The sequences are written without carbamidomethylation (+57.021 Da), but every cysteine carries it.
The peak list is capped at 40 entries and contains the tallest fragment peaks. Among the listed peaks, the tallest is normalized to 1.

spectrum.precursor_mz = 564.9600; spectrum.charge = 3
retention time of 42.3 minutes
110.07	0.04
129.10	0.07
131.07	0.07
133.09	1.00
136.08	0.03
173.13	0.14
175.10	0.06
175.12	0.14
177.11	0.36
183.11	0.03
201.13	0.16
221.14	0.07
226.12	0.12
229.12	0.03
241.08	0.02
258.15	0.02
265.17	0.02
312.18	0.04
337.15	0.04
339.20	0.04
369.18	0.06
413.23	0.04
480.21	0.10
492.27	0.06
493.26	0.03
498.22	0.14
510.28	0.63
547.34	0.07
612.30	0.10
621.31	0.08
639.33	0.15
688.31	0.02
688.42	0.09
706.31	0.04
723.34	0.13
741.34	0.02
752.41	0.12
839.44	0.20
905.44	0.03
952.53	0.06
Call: EEKEPQISIEPTHR (99%)
Molecular formula: C72H117N21O26
Calculated mass: 1691.8479 Da
Precursor mass error: +6.1 ppm
Backbone bonds with an ion: 8 of 13
From protein: Protocadherin-20 (PCDH20, Q8N6Y1)
Order taken from the database: E1-Q6
Matched peaks:
| m/z | ion |
|---|---|
| 175.12 | y1 |
| 312.18 | y2 |
| 413.23 | y3 |
| 510.28 | y4 |
| 639.33 | y5 |
| 752.41 | y6 |
| 839.44 | y7 |
| 952.53 | y8 |
| 741.34 | b6 |
| 492.27 | y4-H2O |
| 493.26 | y4-NH3 |
| 621.31 | y5-H2O |
| 241.08 | b2-H2O |
| 369.18 | b3-H2O |
| 498.22 | b4-H2O |
| 723.34 | b6-H2O |
| 173.13 | int. IS-CO |
| 183.11 | int. IS-H2O |
| 201.13 | int. IS |
| 226.12 | int. PQ |
| 258.15 | int. EK |
| 339.20 | int. PQI |
| 110.07 | H immonium |

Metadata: The sample was taken from Homo sapiens. The method of fragmentation was HCD.